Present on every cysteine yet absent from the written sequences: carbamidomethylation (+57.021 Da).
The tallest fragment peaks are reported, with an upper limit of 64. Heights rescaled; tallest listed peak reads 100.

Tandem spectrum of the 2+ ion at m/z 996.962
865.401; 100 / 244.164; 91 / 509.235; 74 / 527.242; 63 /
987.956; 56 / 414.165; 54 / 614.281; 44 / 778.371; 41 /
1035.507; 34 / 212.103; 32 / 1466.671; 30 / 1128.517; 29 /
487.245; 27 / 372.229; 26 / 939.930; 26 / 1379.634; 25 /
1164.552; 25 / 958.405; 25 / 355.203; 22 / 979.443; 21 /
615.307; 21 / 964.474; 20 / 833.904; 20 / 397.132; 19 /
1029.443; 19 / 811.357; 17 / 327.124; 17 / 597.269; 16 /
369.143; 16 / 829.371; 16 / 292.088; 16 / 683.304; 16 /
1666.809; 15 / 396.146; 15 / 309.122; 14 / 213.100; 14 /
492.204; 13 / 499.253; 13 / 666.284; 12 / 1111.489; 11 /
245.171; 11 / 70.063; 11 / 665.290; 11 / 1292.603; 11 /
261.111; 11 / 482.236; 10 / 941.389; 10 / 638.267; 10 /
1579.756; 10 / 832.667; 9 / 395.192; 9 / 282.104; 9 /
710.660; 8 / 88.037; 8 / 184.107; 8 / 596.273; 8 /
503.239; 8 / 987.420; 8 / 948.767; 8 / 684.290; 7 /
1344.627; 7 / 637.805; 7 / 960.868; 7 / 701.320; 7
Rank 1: NPDSLSSQEAVSYQDQPK (confidence 0.99)
Calculated monoisotopic mass: 1991.9072 Da; Explained intensity: 82%; Bond coverage: 16 of 17; Source protein: High potential iron-sulfur proteins family profile domain-containing protein (HFX_6278, I3RAZ0)
Peak assignments:
- y2, 244.164
- y3, 372.229
- y4, 487.245
- y5, 615.307
- y6, 778.371
- y7, 865.401
- y8, 964.474
- y9, 1035.507
- y10, 1164.552
- y11, 1292.603
- y12, 1379.634
- y13, 1466.671
- y14, 1579.756
- y15, 1666.809
- y15²⁺, 833.904
- y17²⁺, 939.930
- b2, 212.103
- b3, 327.124
- b4, 414.165
- b5, 527.242
- b6, 614.281
- b7, 701.320
- b8, 829.371
- b9, 958.405
- b10, 1029.443
- b11, 1128.517
- y3-NH3, 355.203
- y11-H2O²⁺, 637.805
- b3-H2O, 309.122
- b4-H2O, 396.146
- b4-NH3, 397.132
- b5-H2O, 509.235
- b6-H2O, 596.273
- b7-H2O, 683.304
- b7-NH3, 684.290
- b8-H2O, 811.357
- b9-NH3, 941.389
- b11-NH3, 1111.489
- a2, 184.107
- a5, 499.253
- prec-H2O²⁺, 987.956
- imm P, 70.063

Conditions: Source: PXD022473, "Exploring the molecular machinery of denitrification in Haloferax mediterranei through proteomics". organism=Haloferax mediterranei ATCC 33500. The sample: strain: R-4 (ATCC 33500); material: membrane fraction (detergent micelles); genotype: wild type; treatment: anaerobic with 50 mM nitrate (denitrifying); time: 6 days anaerobic incubation; medium: 20% salt water with 0.5% yeast extract; extract: Triton X-100 solubilised membrane proteins; method: reversed-phase peptide LC, positive ESI QTOF, Auto MS/MS. Enzyme used for proteolysis: trypsin. Tandem mass spectra were obtained by CID.